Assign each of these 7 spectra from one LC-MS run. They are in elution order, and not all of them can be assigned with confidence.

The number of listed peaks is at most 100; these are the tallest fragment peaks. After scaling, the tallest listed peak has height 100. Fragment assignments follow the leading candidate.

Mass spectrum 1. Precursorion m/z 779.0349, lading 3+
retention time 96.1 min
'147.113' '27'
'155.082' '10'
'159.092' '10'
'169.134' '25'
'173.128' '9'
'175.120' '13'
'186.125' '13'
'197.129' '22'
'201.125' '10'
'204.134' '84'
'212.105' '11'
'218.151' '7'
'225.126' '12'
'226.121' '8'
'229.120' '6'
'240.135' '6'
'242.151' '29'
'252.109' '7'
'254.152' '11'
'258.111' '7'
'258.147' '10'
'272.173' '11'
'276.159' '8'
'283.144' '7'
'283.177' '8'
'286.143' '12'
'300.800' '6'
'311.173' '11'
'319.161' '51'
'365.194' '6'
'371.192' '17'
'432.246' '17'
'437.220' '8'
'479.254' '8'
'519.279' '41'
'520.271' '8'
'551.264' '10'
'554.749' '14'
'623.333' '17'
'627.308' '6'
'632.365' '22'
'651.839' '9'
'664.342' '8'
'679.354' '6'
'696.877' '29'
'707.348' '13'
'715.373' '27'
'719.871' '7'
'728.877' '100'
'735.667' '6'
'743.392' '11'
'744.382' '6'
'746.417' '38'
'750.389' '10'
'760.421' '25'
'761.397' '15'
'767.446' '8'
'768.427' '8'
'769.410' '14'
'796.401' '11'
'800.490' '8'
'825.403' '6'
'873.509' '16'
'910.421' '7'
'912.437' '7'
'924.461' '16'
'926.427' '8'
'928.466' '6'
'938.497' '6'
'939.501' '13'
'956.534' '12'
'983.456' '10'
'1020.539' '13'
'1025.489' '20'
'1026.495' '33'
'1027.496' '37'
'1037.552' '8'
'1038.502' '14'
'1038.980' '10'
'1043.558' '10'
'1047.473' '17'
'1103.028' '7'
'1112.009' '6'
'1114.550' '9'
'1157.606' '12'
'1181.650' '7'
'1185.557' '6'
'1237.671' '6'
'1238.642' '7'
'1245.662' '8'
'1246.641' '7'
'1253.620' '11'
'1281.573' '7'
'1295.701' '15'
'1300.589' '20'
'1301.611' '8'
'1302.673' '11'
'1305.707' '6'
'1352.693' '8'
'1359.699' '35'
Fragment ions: 147.113 = y1; 276.159 = y2; 825.403 = y6; 912.437 = y7; 926.427 = y15++; 1047.473 = y17++; 242.151 = b2; 371.192 = b3; 258.147 = y2-H2O; 1038.980 = y17-NH3++; 225.126 = b2-NH3; 938.497 = b8-NH3
Candidate sequences: {"IQEITEQLDITTSEYEKEK, carrying a calcium ion in place of two protons (+37.947 Da) at an undetermined site": "low, 40%"}

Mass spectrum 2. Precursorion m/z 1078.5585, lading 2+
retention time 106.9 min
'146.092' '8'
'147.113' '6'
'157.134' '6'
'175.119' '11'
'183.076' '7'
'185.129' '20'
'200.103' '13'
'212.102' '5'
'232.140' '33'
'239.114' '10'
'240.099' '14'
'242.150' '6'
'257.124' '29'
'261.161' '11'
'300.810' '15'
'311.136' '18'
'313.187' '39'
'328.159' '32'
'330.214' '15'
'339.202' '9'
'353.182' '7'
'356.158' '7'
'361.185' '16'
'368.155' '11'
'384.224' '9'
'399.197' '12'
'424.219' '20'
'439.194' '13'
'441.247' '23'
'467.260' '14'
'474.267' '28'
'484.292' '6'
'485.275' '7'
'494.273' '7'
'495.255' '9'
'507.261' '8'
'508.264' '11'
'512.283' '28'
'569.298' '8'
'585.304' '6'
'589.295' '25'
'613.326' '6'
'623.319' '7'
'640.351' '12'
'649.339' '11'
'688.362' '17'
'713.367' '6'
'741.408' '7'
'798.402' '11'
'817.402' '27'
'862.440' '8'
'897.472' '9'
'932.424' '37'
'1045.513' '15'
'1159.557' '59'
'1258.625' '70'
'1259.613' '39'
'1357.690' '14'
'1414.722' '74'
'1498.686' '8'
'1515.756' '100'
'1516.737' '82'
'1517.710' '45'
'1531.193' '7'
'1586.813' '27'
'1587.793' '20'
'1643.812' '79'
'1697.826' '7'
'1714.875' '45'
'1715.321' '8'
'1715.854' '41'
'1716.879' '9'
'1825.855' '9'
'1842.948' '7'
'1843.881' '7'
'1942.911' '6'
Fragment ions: 175.119 = y1; 232.140 = y2; 361.185 = y3; 474.267 = y4; 589.295 = y5; 688.362 = y6; 817.402 = y7; 932.424 = y8; 1045.513 = y9; 1159.557 = y10; 1258.625 = y11; 1357.690 = y12; 1414.722 = y13; 1515.756 = y14; 1586.813 = y15; 1643.812 = y16; 1714.875 = y17; 1842.948 = y18; 185.129 = b2; 313.187 = b3; 441.247 = b4; 512.283 = b5; 569.298 = b6; 640.351 = b7; 798.402 = b9; 897.472 = b10; 1697.826 = y17-NH3; 424.219 = b4-NH3; 494.273 = b5-H2O; 495.255 = b5-NH3; 623.319 = b7-NH3; 157.134 = a2; 200.103 = internal-AQ; 257.124 = internal-QQ; 328.159 = internal-AQQ; 399.197 = internal-AQQA
Candidate sequences: {"LAQQAGATGVVNIDEVDLEGR isolated at M+1": "very high, 99%"}

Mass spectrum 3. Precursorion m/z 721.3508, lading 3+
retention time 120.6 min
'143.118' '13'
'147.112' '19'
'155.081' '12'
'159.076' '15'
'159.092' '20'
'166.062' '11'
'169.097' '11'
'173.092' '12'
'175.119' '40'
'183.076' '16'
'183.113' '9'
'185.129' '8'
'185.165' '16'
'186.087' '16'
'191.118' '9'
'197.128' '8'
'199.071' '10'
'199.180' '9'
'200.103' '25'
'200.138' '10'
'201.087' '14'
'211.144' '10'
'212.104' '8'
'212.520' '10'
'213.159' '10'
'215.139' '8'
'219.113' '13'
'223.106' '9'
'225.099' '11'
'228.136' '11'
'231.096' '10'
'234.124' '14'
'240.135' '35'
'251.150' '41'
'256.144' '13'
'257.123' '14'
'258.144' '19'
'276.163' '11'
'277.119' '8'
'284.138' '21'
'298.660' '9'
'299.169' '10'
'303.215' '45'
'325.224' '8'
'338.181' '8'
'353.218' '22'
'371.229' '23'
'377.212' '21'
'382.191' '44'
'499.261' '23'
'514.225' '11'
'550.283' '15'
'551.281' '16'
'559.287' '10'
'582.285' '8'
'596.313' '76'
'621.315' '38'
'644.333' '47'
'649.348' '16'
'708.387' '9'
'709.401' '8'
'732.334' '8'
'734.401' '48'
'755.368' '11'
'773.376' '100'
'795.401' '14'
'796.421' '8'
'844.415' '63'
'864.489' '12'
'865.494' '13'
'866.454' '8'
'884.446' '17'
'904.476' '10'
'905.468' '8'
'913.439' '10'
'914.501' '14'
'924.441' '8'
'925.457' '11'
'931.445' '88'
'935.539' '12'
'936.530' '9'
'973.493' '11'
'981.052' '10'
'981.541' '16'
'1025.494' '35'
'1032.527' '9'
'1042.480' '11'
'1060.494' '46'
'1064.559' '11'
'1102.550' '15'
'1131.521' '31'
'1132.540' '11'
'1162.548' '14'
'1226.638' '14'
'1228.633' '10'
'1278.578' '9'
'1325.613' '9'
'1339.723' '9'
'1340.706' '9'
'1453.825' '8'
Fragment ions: 175.119 = y1; 276.163 = y2; 377.212 = y3; 644.333 = y6; 773.376 = y7; 844.415 = y8; 931.445 = y9; 1060.494 = y10; 1131.521 = y11; 1278.578 = y12; 258.144 = b2; 371.229 = b3; 884.446 = b7; 1102.550 = b9; 755.368 = y7-H2O; 913.439 = y9-H2O; 1042.480 = y10-H2O; 240.135 = b2-H2O; 353.218 = b3-H2O; 514.225 = internal-PWTE; 732.334 = internal-PWTEFA; 159.092 = imm W
Candidate sequences: {"EKLPWTEFAESAED(-18.01)GLTTR": "high, 85%"}

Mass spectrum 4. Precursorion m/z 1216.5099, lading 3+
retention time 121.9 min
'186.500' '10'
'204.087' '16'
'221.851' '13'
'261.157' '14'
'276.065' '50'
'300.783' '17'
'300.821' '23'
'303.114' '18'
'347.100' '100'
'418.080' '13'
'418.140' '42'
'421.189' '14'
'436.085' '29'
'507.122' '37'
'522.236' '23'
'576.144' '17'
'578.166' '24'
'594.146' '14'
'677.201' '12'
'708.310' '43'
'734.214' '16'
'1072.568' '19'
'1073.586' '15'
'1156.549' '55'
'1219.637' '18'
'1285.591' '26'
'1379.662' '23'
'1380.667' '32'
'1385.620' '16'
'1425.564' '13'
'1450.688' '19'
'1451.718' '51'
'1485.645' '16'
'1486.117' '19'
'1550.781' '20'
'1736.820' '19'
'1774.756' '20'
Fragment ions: 261.157 = y2; 421.189 = y3; 522.236 = y4; 708.310 = y5; 1156.549 = y9; 1285.591 = y10; 1774.756 = y14; 276.065 = b2; 347.100 = b3; 418.140 = b4; 578.166 = b5
Candidate sequences: {"C(+57.02)DAAC(+57.02)VSLGNC(+57.02)C(+57.02)LDFQETC(+57.02)VEPTHIWTC(+57.02)NK isolated at M+2": "moderate, 80%", "C(+57.02)DAAC(+57.02)VSLGN(+0.98)C(+57.02)C(+57.02)LDFQETC(+57.02)VEPTHIWTC(+57.02)NK isolated at M+1": "very low, 5%"}
A deamidated peptide is hard to tell from a heavier isotope of the unmodified one.

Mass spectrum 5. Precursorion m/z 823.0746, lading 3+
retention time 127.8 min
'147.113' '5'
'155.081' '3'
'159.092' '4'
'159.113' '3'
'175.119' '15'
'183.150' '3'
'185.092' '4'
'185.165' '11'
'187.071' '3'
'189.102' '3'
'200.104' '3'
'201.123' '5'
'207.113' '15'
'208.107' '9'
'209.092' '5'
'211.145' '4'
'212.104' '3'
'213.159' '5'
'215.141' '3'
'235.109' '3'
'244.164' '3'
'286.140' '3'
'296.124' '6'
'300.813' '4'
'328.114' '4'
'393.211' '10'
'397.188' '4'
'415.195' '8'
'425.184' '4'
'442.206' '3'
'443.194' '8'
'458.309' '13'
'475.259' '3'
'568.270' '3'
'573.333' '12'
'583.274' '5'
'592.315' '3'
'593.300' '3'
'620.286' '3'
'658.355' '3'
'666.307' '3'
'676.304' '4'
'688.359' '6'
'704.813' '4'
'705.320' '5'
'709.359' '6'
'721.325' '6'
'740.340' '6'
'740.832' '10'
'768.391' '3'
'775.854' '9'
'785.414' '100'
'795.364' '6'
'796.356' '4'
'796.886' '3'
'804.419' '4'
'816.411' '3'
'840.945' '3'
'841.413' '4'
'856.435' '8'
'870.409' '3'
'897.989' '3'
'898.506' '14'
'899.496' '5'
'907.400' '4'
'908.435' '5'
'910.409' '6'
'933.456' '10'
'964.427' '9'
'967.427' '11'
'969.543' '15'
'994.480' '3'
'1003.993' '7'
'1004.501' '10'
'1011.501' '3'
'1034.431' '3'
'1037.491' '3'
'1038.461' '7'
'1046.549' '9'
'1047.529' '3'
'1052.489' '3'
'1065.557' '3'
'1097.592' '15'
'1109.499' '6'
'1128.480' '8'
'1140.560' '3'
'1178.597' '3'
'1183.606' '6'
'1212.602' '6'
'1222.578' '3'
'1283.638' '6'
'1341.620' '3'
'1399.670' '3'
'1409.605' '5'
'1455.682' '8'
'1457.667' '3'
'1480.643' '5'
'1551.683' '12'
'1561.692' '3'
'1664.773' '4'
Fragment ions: 175.119 = y1; 458.309 = y4; 573.333 = y5; 688.359 = y6; 785.414 = y7; 393.211 = y7++; 898.506 = y8; 969.543 = y9; 1097.592 = y11; 1212.602 = y12; 1283.638 = y13; 1455.682 = y15; 796.886 = y16++; 870.409 = y17++; 1003.993 = y20++; 1011.501 = b9; 841.413 = b17++; 768.391 = y7-NH3; 208.107 = b2-H2O; 209.092 = b2-NH3; 296.124 = b3-NH3; 442.206 = b4-H2O; 443.194 = b4-NH3; 709.359 = b7-H2O; 856.435 = b8-H2O; 994.480 = b9-NH3; 583.274 = b11-H2O++; 676.304 = b13-H2O++; 1409.605 = b14-NH3; 704.813 = b14-H2O++; 705.320 = b14-NH3++; 1480.643 = b15-NH3; 740.340 = b15-H2O++; 740.832 = b15-NH3++; 1551.683 = b16-NH3; 775.854 = b16-H2O++; 1664.773 = b17-NH3; 155.081 = internal-PG; 183.150 = internal-LP-CO; 185.092 = internal-PS; 187.071 = internal-DA; 200.104 = internal-GAA; 207.113 = internal-SF-CO; 211.145 = internal-LP; 235.109 = internal-SF; 286.140 = internal-DVA; 328.114 = internal-PDD; 1004.501 = y20++ iso1
Candidate sequences: {"QPSFPGLFHGDADGAALPDDVALR isolated at M+1": "very high, 99%"}

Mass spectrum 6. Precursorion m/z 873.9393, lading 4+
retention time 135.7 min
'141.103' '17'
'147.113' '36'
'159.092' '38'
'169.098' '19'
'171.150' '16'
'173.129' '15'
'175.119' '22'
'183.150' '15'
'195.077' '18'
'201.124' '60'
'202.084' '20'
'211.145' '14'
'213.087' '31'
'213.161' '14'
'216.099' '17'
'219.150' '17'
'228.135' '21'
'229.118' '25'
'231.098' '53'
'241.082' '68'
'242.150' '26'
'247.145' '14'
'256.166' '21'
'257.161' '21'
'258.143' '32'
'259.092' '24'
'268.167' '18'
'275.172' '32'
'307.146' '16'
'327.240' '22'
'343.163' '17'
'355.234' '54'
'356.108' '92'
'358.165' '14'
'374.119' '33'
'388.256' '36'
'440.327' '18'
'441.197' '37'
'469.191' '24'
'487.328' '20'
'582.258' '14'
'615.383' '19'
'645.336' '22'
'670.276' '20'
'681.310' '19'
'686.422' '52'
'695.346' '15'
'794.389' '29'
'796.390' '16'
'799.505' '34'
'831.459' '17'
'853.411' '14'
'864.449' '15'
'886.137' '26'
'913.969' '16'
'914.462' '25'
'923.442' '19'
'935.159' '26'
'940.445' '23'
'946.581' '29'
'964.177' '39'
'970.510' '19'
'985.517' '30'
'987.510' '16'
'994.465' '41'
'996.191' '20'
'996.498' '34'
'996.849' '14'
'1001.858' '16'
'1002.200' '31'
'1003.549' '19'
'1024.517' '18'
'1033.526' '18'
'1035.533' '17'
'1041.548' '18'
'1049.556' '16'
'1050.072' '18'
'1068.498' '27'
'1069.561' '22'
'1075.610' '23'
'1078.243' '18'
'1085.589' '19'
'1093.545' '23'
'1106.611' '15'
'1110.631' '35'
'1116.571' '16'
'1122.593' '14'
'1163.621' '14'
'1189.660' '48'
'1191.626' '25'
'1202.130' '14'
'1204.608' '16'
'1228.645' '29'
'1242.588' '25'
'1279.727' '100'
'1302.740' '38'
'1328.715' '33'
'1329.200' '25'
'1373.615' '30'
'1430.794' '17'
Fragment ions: 147.113 = y1; 275.172 = y2; 388.256 = y3; 487.328 = y4; 615.383 = y5; 686.422 = y6; 799.505 = y7; 946.581 = y8; 1075.610 = y9; 1189.660 = y10; 1302.740 = y11; 1430.794 = y12; 985.517 = y17++; 1049.556 = y18++; 1163.621 = y20++; 1001.858 = y26+++; 259.092 = b2; 374.119 = b3; 257.161 = y2-H2O; 258.143 = y2-NH3; 241.082 = b2-H2O; 356.108 = b3-H2O; 469.191 = b4-H2O; 670.276 = b6-H2O; 231.098 = a2; 343.163 = internal-DLN; 1002.200 = y26+++ iso1
Candidate sequences: {"EEDLNSFSIEDLKDLSSHQLNEFLAQVLQK isolated at M+3": "low, 55%", "EEDLN(+0.98)SFSIEDLKDLSSHQLNEFLAQVLQK isolated at M+2": "low, 40%"}
A deamidated peptide is hard to tell from a heavier isotope of the unmodified one.

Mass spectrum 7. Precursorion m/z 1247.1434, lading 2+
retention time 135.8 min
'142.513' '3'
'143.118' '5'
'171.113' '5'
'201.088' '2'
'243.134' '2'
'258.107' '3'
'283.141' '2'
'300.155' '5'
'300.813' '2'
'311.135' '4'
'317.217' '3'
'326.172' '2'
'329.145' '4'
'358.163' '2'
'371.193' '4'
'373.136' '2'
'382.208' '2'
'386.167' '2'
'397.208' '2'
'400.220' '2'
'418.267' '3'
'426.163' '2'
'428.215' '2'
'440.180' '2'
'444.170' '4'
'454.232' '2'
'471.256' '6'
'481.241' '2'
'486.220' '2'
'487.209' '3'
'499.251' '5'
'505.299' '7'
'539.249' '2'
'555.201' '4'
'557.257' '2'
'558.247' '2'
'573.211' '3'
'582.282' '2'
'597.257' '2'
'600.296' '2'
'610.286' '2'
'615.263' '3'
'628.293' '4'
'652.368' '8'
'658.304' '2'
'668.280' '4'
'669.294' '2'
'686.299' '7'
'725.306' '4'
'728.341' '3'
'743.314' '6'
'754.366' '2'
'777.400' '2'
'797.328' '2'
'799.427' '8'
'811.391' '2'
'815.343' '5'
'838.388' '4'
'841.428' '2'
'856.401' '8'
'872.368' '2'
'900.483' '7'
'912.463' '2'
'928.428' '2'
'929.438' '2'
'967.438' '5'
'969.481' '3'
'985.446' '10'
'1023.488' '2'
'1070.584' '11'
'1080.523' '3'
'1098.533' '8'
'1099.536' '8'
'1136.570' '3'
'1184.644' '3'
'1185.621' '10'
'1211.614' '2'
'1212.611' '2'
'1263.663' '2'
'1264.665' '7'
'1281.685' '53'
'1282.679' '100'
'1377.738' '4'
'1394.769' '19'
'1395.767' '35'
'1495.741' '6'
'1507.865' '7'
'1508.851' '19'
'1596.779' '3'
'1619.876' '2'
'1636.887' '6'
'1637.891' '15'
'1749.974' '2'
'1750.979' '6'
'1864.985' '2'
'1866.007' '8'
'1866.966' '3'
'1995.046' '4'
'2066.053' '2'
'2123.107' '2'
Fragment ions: 317.217 = y3; 418.267 = y4; 505.299 = y5; 652.368 = y6; 799.427 = y7; 900.483 = y8; 1070.584 = y10; 1185.621 = y11; 1282.679 = y12; 1395.767 = y13; 1508.851 = y14; 1637.891 = y15; 1750.979 = y16; 1866.007 = y17; 1995.046 = y18; 2066.053 = y19; 2123.107 = y20; 171.113 = b2; 300.155 = b3; 371.193 = b4; 428.215 = b5; 499.251 = b6; 628.293 = b7; 743.314 = b8; 856.401 = b9; 985.446 = b10; 1098.533 = b11; 1211.614 = b12; 1264.665 = y12-H2O; 1377.738 = y13-H2O; 1619.876 = y15-H2O; 481.241 = b6-H2O; 610.286 = b7-H2O; 725.306 = b8-H2O; 838.388 = b9-H2O; 967.438 = b10-H2O; 1080.523 = b11-H2O; 143.118 = a2; 400.220 = a5; 471.256 = a6; 600.296 = a7; 201.088 = internal-EA; 243.134 = internal-IE; 258.107 = internal-EAG; 326.172 = internal-LPN(+0.98); 329.145 = internal-EAGA; 358.163 = internal-EDL; 373.136 = internal-GAED; 1099.536 = b11 iso1; 1212.611 = b12 iso1
Candidate sequences: {"GIEAGAEDLEILPN(+0.98)GLTFFSTGLK": "high, 95%"}

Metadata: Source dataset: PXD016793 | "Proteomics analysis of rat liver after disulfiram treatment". Taxonomy: Rattus norvegicus. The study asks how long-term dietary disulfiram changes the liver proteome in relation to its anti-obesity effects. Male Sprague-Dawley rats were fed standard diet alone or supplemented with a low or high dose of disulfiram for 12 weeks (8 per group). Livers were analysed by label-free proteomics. The sample: strain: Sprague-Dawley; material: liver; treatment: none (standard diet alone); dose: 0 mg/kg body weight; medium: standard diet; time: 12 weeks. Peptides were generated by digestion with trypsin. Peptides were fragmented with HCD and the spectra were recorded on Q Exactive.